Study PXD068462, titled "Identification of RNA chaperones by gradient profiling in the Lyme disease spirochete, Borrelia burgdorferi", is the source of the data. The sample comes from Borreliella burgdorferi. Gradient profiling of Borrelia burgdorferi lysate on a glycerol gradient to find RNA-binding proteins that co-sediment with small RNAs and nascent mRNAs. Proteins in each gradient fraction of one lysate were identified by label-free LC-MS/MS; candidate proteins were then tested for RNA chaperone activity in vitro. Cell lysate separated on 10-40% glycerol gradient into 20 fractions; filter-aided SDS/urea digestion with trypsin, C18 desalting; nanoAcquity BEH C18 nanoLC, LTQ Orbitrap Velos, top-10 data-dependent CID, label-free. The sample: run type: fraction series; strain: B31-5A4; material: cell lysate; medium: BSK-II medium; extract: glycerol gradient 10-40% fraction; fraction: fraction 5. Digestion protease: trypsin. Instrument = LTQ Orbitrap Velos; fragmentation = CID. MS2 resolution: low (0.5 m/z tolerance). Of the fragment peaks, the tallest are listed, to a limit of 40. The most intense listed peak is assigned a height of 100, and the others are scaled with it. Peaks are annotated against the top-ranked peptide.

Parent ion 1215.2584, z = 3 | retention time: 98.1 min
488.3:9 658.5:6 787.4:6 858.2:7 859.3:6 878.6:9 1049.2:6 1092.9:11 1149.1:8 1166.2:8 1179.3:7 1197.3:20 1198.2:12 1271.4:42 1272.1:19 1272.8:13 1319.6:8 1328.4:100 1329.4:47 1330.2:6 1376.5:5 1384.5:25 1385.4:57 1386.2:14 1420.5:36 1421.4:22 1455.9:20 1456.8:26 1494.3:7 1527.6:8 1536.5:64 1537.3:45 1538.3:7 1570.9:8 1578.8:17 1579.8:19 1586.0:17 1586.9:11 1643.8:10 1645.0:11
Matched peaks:
  488.3 y(4)
  658.5 y(6)
  878.6 y(8)
  1092.9 y(20)^2+
  1166.2 y(21)^2+
  1271.4 y(23)^2+
  1328.4 y(24)^2+
  1385.4 y(25)^2+
  1420.5 y(26)^2+
  1536.5 y(28)^2+
  1586.0 y(29)^2+
  1643.8 y(30)^2+
  1179.3 b(22)^2+
  1578.8 b(30)^2+
  1319.6 y(24)-18^2+
  787.4 b(8)-17
Match: SISADVC(+57.02)AAIN(+0.98)PLFSSVHDEQNAPQLGYGIPIMK - outside chance, 35%; else SISADVC(+57.02)AAINPLFSSVHDEQN(+0.98)APQLGYGIPIMK - outside chance, 25%; else SISADVC(+57.02)AAINPLFSSVHDEQ(+0.98)NAPQLGYGIPIMK - outside chance, 10%; else SISADVC(+57.02)AAINPLFSSVHDEQNAPQ(+0.98)LGYGIPIMK - outside chance, 10%